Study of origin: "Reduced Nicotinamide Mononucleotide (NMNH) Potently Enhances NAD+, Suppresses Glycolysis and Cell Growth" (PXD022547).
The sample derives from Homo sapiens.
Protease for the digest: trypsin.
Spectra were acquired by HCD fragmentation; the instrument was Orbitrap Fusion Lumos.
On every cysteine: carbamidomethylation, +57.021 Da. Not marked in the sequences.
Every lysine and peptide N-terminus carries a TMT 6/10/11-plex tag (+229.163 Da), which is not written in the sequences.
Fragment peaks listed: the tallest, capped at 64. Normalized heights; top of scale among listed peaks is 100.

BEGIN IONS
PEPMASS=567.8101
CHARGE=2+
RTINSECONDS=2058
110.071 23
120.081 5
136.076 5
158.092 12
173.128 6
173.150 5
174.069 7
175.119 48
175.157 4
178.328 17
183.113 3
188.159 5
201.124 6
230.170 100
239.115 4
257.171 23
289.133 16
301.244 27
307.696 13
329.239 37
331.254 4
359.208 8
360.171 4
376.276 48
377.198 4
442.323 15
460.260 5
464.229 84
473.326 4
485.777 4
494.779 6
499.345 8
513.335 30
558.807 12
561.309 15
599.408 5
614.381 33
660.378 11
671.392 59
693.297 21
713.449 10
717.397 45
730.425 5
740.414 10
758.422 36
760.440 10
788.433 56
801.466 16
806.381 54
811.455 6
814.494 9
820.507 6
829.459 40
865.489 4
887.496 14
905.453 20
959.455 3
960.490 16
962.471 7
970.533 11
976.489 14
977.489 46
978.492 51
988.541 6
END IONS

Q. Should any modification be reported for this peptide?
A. No.

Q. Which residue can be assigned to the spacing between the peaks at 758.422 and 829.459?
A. Gap: 71.037 | Match: alanine (A) | Residue mass: 71.037

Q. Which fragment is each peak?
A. 175.119 (y(1)), 377.198 (y(3)), 464.229 (y(4)), 693.297 (y(7)), 806.381 (y(8)), 329.239 (b(1)), 442.323 (b(2)), 499.345 (b(3)), 671.392 (b(5)), 758.422 (b(6)), 829.459 (b(7)), 158.092 (y(1)-NH3), 289.133 (y(2)-NH3), 360.171 (y(3)-NH3), 740.414 (b(6)-H2O), 811.455 (b(7)-H2O), 301.244 (a(1)), 730.425 (a(6)), 801.466 (a(7)), 558.807 (parent-H2O++), 230.170 (whole tag)

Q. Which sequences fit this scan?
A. {"VLGGDSAMR": "very strong, 99%"}

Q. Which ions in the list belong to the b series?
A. b1, b2, b3, b5, b6 and b7.

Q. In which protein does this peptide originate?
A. Phosphorylated adapter RNA export protein (PHAX, Q9H814), residues 34 to 42.